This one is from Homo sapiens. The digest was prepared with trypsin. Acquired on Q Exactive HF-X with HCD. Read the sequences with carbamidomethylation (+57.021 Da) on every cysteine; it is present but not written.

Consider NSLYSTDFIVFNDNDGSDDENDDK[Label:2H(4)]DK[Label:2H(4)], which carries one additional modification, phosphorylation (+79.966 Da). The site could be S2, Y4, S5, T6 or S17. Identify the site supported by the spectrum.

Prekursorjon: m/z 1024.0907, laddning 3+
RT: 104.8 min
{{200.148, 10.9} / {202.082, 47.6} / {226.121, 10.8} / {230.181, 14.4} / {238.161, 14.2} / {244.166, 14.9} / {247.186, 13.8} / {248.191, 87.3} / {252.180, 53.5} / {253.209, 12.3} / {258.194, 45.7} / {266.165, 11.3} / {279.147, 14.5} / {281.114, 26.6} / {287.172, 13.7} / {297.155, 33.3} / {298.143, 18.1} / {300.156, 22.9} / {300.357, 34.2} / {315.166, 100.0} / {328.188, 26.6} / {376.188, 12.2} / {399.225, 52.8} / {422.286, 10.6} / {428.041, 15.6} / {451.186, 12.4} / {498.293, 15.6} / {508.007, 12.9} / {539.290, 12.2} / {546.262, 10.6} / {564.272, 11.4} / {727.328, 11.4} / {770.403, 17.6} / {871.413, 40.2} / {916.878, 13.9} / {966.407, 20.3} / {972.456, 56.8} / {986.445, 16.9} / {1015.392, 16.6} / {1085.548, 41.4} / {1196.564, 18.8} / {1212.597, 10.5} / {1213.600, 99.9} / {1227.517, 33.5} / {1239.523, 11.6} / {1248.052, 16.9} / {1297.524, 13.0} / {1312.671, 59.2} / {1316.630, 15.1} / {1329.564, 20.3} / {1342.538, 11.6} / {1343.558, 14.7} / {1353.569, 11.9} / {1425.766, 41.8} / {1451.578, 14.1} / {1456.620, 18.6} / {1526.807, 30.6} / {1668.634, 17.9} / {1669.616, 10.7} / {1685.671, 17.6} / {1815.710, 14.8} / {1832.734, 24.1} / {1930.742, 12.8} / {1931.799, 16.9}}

What is seen for y17(2+) at 1015.392, y14 at 1669.616 and y16 at 1930.742 fits S17 and does not fit T6. y17(2+) at 1015.392, y14 at 1669.616 and y16 at 1930.742 will fit S17 but will not fit S5. The site that agrees with y17(2+) at 1015.392, y14 at 1669.616 and y16 at 1930.742 is S17 and not Y4. It is on S17, making the peptide NSLYSTDFIVFNDNDGS[Phospho]DDENDDK[Label:2H(4)]DK[Label:2H(4)].

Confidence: very strong
Fragment ions: y2 +DK[Label:2H(4)] 266.165, y7 871.413, y8 +D 986.445, y14 1669.616, y16 +FN 1930.742, y17(2+) +V 1015.392, b2 +NS 202.082, b3 +L 315.166, y11-H3PO4 1227.517, y12-H3PO4 1342.538, y13-H3PO4 1456.620, y15-H3PO4 1685.671, y16-H3PO4 1832.734, y16-H3PO4(2+) 916.878, y17-H3PO4 1931.799, y17-H3PO4(2+) 966.407, y22-H3PO4(2+) 1248.052, y23-H3PO4(2+) 1329.564, b3-H2O 297.155, b3-NH3 298.143, b25-H2O(2+) 1451.578, a3 287.172, internal DFI 376.188